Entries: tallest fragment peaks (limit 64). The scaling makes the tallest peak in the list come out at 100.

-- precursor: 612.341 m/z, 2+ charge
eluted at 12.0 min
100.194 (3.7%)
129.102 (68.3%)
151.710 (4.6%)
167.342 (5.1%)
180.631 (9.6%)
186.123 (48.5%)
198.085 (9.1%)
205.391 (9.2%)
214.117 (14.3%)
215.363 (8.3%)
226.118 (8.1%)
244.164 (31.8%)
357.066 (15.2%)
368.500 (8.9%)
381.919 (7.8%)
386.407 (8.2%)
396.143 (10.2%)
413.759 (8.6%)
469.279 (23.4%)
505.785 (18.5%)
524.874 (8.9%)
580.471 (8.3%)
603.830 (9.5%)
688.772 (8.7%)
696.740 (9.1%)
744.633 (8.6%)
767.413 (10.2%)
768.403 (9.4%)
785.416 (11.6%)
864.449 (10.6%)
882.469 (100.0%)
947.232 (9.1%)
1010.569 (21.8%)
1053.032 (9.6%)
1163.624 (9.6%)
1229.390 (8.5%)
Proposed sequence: NVKPSQTPQPK
Estimated probability: 99%
Mods: none
Molecular formula: C53H90N16O17
Matched intensity: 67%
Backbone bonds with an ion: 5 of 10
Neutral mass: 1222.667 Da
Marked peaks: y1-18 (129.102); a2 (186.123); b2 (214.117); int PQ (226.118); y2 (244.164); y4 (469.279); y9^2 (505.785); precursor-17^2 (603.830); y7-18 (767.413); y7-17 (768.403); y7 (785.416); y8-18 (864.449); y8 (882.469); y9 (1010.569)

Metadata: The sample: run type: standard. Fragmentation technique: HCD. No biological sample was used; the peptides were synthesised.